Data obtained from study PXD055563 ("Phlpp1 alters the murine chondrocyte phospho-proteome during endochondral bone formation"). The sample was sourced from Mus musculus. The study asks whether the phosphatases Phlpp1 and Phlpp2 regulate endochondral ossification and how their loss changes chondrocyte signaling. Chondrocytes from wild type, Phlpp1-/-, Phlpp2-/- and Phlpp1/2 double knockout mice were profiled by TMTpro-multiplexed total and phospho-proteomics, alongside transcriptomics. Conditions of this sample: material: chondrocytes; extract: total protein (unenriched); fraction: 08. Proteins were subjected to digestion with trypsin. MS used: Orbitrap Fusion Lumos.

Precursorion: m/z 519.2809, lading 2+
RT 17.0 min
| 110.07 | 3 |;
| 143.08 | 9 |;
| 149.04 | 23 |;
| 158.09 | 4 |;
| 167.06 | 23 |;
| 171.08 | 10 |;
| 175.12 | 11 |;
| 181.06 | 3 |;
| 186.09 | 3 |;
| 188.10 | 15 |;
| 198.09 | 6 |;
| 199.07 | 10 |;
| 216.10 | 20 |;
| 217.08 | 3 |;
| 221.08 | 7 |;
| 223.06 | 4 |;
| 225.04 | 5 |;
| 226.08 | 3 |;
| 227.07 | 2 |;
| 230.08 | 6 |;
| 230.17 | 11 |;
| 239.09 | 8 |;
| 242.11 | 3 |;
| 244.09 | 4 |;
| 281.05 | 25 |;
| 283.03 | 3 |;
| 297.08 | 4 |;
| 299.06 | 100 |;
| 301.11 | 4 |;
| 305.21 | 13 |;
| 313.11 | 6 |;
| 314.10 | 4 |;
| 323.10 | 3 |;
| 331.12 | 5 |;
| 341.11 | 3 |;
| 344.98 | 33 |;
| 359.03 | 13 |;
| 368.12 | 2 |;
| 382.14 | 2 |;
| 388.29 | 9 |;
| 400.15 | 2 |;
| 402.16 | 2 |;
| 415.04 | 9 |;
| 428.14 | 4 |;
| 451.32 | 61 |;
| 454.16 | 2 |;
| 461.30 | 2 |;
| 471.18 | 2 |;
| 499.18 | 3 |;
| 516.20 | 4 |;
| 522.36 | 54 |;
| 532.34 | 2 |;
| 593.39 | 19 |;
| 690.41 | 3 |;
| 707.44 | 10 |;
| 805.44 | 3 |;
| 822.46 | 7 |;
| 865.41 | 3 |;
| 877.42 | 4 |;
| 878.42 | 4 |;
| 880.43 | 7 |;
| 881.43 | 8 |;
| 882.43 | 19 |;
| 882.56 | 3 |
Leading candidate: NTDNAAK(+304.21)
Confidence in the match: firm, 99%
Modifications: a TMTpro tag on K7
Molecular formula: C36[13C]7H73N11[15N]2O16
Monoisotopic mass: 1036.5474 Da
Precursor mass error: -0.1 ppm
Matched intensity: 38%
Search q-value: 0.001
From protein: RNA transcription, translation and transport factor protein (RTRAF, Q9CQE8)
Order not shown by the fragments: N1-T2
Peak identities:
| 110.07 | 3 | ?;
| 143.08 | 9 | ?;
| 149.04 | 23 | ?;
| 158.09 | 4 | ?;
| 167.06 | 23 | ?;
| 171.08 | 10 | ?;
| 175.12 | 11 | ?;
| 181.06 | 3 | ?;
| 186.09 | 3 | ?;
| 188.10 | 15 | a_2;
| 198.09 | 6 | b_2-H2O;
| 199.07 | 10 | b_2-NH3;
| 216.10 | 20 | b_2;
| 217.08 | 3 | ?;
| 221.08 | 7 | ?;
| 223.06 | 4 | ?;
| 225.04 | 5 | ?;
| 226.08 | 3 | ?;
| 227.07 | 2 | ?;
| 230.08 | 6 | ?;
| 230.17 | 11 | ?;
| 239.09 | 8 | ?;
| 242.11 | 3 | ?;
| 244.09 | 4 | ?;
| 281.05 | 25 | ?;
| 283.03 | 3 | ?;
| 297.08 | 4 | ?;
| 299.06 | 100 | ?;
| 301.11 | 4 | int(DNA);
| 305.21 | 13 | intact tag;
| 313.11 | 6 | b_3-H2O;
| 314.10 | 4 | b_3-NH3;
| 323.10 | 3 | ?;
| 331.12 | 5 | b_3;
| 341.11 | 3 | ?;
| 344.98 | 33 | ?;
| 359.03 | 13 | ?;
| 368.12 | 2 | ?;
| 382.14 | 2 | ?;
| 388.29 | 9 | ?;
| 400.15 | 2 | ?;
| 402.16 | 2 | int(TDNA);
| 415.04 | 9 | ?;
| 428.14 | 4 | b_4-NH3;
| 451.32 | 61 | y_1;
| 454.16 | 2 | ?;
| 461.30 | 2 | ?;
| 471.18 | 2 | ?;
| 499.18 | 3 | b_5-NH3;
| 516.20 | 4 | b_5;
| 522.36 | 54 | y_2;
| 532.34 | 2 | ?;
| 593.39 | 19 | y_3;
| 690.41 | 3 | y_4-NH3;
| 707.44 | 10 | y_4;
| 805.44 | 3 | y_5-NH3;
| 822.46 | 7 | y_5;
| 865.41 | 3 | ?;
| 877.42 | 4 | ?;
| 878.42 | 4 | ?;
| 880.43 | 7 | ?;
| 881.43 | 8 | ?;
| 882.43 | 19 | ?;
| 882.56 | 3 | ?